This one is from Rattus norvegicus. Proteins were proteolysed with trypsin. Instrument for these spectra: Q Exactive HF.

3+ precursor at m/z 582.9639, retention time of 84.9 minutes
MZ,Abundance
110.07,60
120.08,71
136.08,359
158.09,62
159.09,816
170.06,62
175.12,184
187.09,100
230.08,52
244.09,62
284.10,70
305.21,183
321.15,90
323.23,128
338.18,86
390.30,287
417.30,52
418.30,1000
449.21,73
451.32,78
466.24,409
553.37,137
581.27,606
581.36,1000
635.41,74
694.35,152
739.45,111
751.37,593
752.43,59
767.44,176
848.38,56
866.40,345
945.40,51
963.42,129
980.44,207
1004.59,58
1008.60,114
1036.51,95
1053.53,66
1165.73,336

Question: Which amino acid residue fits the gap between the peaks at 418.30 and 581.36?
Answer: Here the gap is 163.06, a match for tyrosine (Y) with its residue mass of 163.06.

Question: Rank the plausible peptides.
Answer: (tmtpro)-IYWNDGLDQYR
Confidence: firm, 99%

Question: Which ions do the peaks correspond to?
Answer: 418.30 (b1) | 581.36 (b2) | 159.09 (Imm-W) | 581.27 (y4) | 751.37 (y6) | 466.24 (y3) | 136.08 (Imm-Y) | 866.40 (y7) | 390.30 (a1) | 980.44 (y8) | 175.12 (y1) | 305.21 (intact tag) | 767.44 (b3) | 694.35 (y5) | 553.37 (a2) | 963.42 (y8-NH3) | 739.45 (a3) | 1036.51 (b6-NH3) | 321.15 (y2-NH3) | 338.18 (y2) | 449.21 (y3-NH3) | 1053.53 (b6) | 158.09 (y1-NH3) | 244.09 (internal DQ) | 848.38 (y7-H2O) | 230.08 (internal ND)

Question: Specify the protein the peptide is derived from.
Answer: Bifunctional 3'-phosphoadenosine 5'-phosphosulfate synthase 1 (Papss1, A0A0G2K0L0), residues 387 to 397 (shared; other genes: 1).

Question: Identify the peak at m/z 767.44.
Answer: m/z 767.44 is assigned as b3, that is, the first 3 residues (IYW), charge 1+.

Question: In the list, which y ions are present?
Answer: y1, y2, y3, y4, y5, y6, y7 and y8.